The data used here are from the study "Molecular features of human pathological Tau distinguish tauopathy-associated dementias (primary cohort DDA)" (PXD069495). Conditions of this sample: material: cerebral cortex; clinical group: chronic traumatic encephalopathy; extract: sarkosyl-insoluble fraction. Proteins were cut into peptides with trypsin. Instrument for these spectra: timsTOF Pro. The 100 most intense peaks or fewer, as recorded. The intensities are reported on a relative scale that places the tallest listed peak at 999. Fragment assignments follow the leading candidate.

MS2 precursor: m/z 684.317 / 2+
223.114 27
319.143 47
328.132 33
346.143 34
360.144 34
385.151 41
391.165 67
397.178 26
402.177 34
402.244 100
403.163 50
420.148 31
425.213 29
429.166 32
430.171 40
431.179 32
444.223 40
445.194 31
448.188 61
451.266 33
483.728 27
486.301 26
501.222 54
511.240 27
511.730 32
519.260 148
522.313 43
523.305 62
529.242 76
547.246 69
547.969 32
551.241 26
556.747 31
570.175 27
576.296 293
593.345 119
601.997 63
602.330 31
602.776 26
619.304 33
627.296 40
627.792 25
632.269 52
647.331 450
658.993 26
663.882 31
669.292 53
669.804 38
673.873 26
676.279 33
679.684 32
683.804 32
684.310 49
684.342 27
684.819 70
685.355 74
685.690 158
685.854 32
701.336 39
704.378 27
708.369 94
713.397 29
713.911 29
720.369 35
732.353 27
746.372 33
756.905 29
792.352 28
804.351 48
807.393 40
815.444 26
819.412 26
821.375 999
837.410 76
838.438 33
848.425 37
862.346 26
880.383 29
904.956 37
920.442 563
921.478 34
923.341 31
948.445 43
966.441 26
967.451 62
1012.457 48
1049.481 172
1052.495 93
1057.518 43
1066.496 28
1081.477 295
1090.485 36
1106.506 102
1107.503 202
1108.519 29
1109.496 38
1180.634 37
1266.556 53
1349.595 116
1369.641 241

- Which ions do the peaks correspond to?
  402.244 y3 +QVR | 576.296 y4 +C(pam) | 647.331 y5 +A | 821.375 y6 +C(pam) | 920.442 y7 +V | 1049.481 y8 +E | 1106.506 y9 +G | 627.296 y10++ +F | 319.143 b4 | 448.188 b5 +E | 547.246 b6 +V | 804.351 y6-NH3 | 430.171 b5-H2O | 529.242 b6-H2O | 519.260 a6 | 684.310 p++ | 385.151 internal EVC(pam)-H2O | 402.177 internal C(pam)QV | 403.163 internal EVC(pam)

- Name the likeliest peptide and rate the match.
  GGFGEVC(pam)AC(pam)QVR
Probability: 99%

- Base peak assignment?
  m/z 821.375 = y6; the last 6 residues (CACQVR), charge 1+.

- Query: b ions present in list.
  b4, b5 and b6.

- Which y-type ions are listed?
  y3, y4, y5, y6, y7, y8, y9 and y10.

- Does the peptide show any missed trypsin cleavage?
  No, none.